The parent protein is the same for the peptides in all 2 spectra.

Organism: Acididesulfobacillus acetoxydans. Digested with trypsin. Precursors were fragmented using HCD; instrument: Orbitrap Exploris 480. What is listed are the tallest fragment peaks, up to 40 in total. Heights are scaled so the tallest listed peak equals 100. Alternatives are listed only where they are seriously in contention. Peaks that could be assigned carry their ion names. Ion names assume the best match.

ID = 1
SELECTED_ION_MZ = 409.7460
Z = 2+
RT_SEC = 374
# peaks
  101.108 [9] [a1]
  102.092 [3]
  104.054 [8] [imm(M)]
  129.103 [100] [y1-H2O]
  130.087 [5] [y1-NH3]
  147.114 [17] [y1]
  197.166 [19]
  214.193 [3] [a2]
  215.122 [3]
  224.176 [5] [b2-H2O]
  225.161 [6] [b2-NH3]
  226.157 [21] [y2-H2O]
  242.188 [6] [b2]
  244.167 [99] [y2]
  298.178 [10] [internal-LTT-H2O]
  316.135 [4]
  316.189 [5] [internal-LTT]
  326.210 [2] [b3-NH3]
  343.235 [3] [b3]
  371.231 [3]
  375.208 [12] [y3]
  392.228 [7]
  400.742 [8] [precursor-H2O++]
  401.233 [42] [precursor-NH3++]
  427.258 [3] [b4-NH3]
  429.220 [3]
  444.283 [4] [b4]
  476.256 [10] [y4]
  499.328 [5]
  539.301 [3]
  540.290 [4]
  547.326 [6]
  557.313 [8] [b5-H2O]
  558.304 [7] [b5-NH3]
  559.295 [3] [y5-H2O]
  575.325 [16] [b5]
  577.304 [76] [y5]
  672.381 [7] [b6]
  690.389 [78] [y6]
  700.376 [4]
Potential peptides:
  KLTTMPK - 99%

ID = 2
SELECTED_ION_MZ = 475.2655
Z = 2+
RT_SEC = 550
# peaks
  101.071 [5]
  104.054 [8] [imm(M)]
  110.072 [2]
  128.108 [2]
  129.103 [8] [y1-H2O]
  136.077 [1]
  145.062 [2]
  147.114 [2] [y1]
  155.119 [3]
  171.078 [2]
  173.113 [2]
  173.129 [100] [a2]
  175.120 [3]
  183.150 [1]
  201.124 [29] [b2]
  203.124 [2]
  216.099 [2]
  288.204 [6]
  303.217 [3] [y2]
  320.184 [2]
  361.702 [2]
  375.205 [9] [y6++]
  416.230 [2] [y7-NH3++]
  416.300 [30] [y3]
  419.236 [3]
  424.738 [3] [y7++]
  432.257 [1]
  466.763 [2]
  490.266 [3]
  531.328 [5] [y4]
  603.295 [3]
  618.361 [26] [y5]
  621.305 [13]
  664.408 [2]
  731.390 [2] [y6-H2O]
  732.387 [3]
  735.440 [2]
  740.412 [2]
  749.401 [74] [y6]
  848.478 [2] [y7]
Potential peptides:
  TVMSDIRK - 99%

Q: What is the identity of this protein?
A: Pyridoxal 5'-phosphate synthase subunit PdxS (pdxS, A0A8S0XAI0).

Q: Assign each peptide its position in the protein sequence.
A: TVMSDIRK (166-173), KLTTMPK (173-179).

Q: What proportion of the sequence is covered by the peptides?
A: 5% coverage, from 14 of 294 residues.